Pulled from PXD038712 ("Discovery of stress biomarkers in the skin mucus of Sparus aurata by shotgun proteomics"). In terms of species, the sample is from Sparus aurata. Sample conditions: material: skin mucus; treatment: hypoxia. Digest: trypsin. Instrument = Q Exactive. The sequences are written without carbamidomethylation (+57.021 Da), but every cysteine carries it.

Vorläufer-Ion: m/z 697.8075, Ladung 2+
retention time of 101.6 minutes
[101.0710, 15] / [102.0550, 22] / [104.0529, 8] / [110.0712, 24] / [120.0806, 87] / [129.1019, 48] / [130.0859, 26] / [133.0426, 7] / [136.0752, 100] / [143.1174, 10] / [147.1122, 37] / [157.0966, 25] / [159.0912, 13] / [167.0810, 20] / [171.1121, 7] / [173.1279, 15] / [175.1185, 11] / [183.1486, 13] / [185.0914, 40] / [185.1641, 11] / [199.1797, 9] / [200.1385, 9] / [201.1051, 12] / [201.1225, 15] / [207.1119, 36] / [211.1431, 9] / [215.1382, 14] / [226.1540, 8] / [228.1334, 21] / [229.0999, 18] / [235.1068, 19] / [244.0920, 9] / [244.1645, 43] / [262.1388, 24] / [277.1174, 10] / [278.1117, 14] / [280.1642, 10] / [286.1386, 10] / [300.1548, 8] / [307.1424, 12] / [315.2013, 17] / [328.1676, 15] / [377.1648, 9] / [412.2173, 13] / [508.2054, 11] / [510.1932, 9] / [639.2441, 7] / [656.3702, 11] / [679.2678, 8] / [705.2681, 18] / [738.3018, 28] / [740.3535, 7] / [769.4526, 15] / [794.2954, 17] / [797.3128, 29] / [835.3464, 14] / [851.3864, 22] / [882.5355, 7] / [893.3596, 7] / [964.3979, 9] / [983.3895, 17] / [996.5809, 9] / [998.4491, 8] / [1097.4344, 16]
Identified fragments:
mz,ion
147.1122,y1
262.1388,y2
377.1648,y3
508.2054,y4
639.2441,y5
797.3128,y7
983.3895,y8
1097.4344,y9
185.0914,b2
412.2173,b4
129.1019,y1-H2O
130.0859,y1-NH3
167.0810,b2-H2O
280.1642,b3-H2O
157.0966,a2
104.0529,immonium M
159.0912,immonium W
Candidate sequences:
* PSINWGTMMDDK, secure
Chemical formula: C59H91N15O20S2
Calculated monoisotopic mass: 1393.6006 Da
Share of listed intensity explained: 30%
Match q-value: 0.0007
Source protein: Periplakin (PPL, A0A671V0I1)
Location: 130-141
Measured neutral mass: 1393.600 Da
Order taken from the database: P1-S2, G6-T7